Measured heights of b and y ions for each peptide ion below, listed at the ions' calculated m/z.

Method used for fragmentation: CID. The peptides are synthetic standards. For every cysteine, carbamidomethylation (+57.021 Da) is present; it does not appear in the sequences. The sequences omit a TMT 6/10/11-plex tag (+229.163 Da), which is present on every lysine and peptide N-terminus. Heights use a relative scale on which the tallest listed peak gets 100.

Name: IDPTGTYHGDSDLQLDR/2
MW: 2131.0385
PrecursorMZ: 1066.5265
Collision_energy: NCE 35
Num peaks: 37
343.254 6 b_1
458.281 85 b_2
531.289 3 y_4
557.790 3 b_8^2
586.301 1 b_9^2
644.373 49 y_5
656.382 6 b_4
687.330 4 b_11^2
713.403 4 b_5
738.839 1 y_13^2
744.844 4 b_12^2
759.400 3 y_6
814.451 4 b_6
837.890 10 y_15^2
846.432 61 y_7
865.415 18 b_14^2
895.403 7 y_16^2
921.957 6 b_15^2
961.458 6 y_8
977.514 15 b_7
979.471 29 b_16^2
1018.480 31 y_9
1114.573 17 b_8
1155.539 12 y_10
1171.594 4 b_9
1286.621 49 b_10
1318.602 10 y_11
1373.653 3 b_11
1419.650 6 y_12
1476.671 7 y_13
1488.680 32 b_12
1577.719 3 y_14
1601.765 3 b_13
1674.772 100 y_15
1729.823 3 b_14
1789.799 7 y_16
1957.934 22 b_16

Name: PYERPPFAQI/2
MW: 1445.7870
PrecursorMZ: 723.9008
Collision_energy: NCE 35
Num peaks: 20
260.160 2 y_2
331.198 2 y_3
414.740 2 y_7^2
478.266 1 y_4
479.261 2 y_8^2
485.271 1 b_6^2
490.286 8 b_2
558.806 18 b_7^2
560.793 2 y_9^2
575.319 2 y_5
594.324 25 b_8^2
619.329 28 b_3
658.353 100 b_9^2
672.372 50 y_6
775.430 24 b_4
828.473 22 y_7
957.515 9 y_8
1116.604 3 b_7
1120.579 8 y_9
1187.641 8 b_8

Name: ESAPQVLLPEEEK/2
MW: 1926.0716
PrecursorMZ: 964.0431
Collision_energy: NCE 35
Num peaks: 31
359.213 1 b_1
376.276 18 y_1
446.245 23 b_2
487.274 2 y_6^2
505.318 9 y_2
517.282 28 b_3
543.816 4 y_7^2
593.350 1 y_8^2
614.335 3 b_4
634.361 11 y_3
657.379 2 y_9^2
705.906 3 y_10^2
741.424 3 y_11^2
742.393 19 b_5
763.404 6 y_4
784.940 4 y_12^2
841.462 32 b_6
860.456 100 y_5
954.546 15 b_7
973.540 18 y_6
1067.630 47 b_8
1086.624 20 y_7
1164.683 2 b_9
1185.693 7 y_8
1293.725 4 b_10
1313.751 3 y_9
1410.804 26 y_10
1422.768 3 b_11
1481.841 6 y_11
1551.810 4 b_12
1568.873 1 y_12

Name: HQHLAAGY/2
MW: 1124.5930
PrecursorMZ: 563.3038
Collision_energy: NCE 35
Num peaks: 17
182.081 3 y_1
239.103 7 y_2
310.140 4 y_3
367.229 5 b_1
373.219 49 b_4^2
381.177 6 y_4
408.738 100 b_5^2
444.256 86 b_6^2
472.767 81 b_7^2
494.261 6 y_5
495.288 12 b_2
631.320 5 y_6
632.347 19 b_3
745.431 20 b_4
759.378 2 y_7
816.468 9 b_5
944.526 1 b_7

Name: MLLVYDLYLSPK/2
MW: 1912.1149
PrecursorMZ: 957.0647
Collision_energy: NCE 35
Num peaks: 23
361.211 18 b_1
376.276 25 y_1
473.328 100 y_2
474.295 50 b_2
475.300 7 y_6^2
560.361 46 y_3
587.379 57 b_3
673.445 28 y_4
686.447 54 b_4
720.421 2 y_10^2
836.508 29 y_5
849.511 22 b_5
949.592 2 y_6
964.538 61 b_6
1064.619 22 y_7
1077.622 41 b_7
1227.682 47 y_8
1240.685 45 b_8
1326.751 25 y_9
1353.769 33 b_9
1439.835 13 y_10
1440.801 37 b_10
1552.919 8 y_11

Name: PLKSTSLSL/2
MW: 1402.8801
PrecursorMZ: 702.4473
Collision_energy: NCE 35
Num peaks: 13
440.307 5 b_2
442.802 12 b_4^2
493.326 26 b_5^2
536.842 96 b_6^2
593.384 100 b_7^2
636.900 91 b_8^2
797.565 6 b_3
884.597 2 b_4
964.588 10 y_7
985.645 3 b_5
1072.677 3 b_6
1077.672 3 y_8
1185.761 1 b_7

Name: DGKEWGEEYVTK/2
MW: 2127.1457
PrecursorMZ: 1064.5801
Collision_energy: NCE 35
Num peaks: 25
345.197 2 b_1
376.276 4 y_1
477.323 8 y_2
576.392 2 y_3
695.356 1 b_8^2
739.455 7 y_4
759.477 3 b_3
776.888 2 b_9^2
826.422 2 b_10^2
868.498 5 y_5
876.946 1 b_11^2
888.519 10 b_4
892.485 100 y_11^2
997.540 3 y_6
1054.562 4 y_7
1074.598 3 b_5
1131.620 3 b_6
1240.641 11 y_8
1260.662 6 b_7
1369.684 3 y_9
1389.705 7 b_8
1552.768 5 b_9
1651.837 8 b_10
1752.885 3 b_11
1783.963 6 y_11

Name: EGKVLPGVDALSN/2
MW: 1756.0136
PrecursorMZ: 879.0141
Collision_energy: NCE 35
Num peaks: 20
359.213 4 b_1
541.852 2 b_6^2
570.363 9 b_7^2
619.897 19 b_8^2
677.411 100 b_9^2
699.911 1 y_12^2
712.929 57 b_10^2
769.471 80 b_11^2
772.384 31 y_8
773.492 23 b_3
812.987 31 b_12^2
872.561 2 b_4
984.536 6 y_10
985.645 72 b_5
1139.719 2 b_7
1238.787 4 b_8
1353.814 2 b_9
1398.815 3 y_12
1424.851 1 b_10
1537.935 1 b_11

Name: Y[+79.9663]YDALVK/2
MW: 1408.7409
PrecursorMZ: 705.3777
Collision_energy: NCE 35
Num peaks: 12
376.276 36 y_1
473.200 10 b_1
475.344 22 y_2
588.428 10 y_3
636.263 4 b_2
659.465 84 y_4
751.290 100 b_3
774.492 9 y_5
822.327 12 b_4
935.411 25 b_5
937.556 15 y_6
1034.480 36 b_6

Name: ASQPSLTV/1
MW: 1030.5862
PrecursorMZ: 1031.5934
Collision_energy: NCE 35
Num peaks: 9
301.207 6 b_1
388.239 16 b_2
516.303 100 y_5
613.351 4 b_4
644.361 2 y_6
700.383 23 b_5
731.393 2 y_7
813.467 34 b_6
914.514 20 b_7